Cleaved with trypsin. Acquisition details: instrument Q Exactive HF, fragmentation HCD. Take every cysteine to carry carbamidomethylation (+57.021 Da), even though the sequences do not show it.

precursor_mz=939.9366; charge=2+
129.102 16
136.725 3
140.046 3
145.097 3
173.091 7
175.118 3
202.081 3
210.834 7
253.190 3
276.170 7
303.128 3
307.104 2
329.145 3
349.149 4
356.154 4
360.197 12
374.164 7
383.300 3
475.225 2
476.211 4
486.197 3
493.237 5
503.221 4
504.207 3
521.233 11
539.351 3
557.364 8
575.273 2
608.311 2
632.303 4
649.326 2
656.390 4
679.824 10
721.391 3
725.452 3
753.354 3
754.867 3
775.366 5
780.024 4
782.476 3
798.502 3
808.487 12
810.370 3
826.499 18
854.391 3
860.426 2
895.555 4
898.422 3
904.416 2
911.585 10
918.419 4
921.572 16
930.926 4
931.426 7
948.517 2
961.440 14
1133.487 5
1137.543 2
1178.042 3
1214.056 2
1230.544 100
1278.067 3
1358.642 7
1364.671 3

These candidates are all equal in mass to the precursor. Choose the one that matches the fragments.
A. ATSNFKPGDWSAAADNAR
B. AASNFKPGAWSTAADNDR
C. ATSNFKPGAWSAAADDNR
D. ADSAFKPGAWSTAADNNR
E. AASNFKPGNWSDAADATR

Answer: A (ATSNFKPGDWSAAADNAR).

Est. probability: 99%
Peak identities: 145.097 (a2), 173.091 (b2), 175.118 (y1), 202.081 (int. SN), 276.170 (int. FK), 303.128 (int. TSN), 329.145 (int. AAAD), 349.149 (int. SNF), 356.154 (b4-H2O), 360.197 (y3), 374.164 (b4), 475.225 (y4), 493.237 (a5), 503.221 (b5-H2O), 504.207 (b5-NH3), 521.233 (b5), 632.303 (b6-NH3), 649.326 (b6), 679.824 (y13²⁺), 753.354 (y14²⁺), 775.366 (y8), 810.370 (y15²⁺), 904.416 (y17²⁺), 918.419 (b9), 930.926 (precursor-H2O²⁺), 931.426 (precursor-NH3²⁺), 961.440 (y9), 1133.487 (y11), 1230.544 (y12), 1358.642 (y13)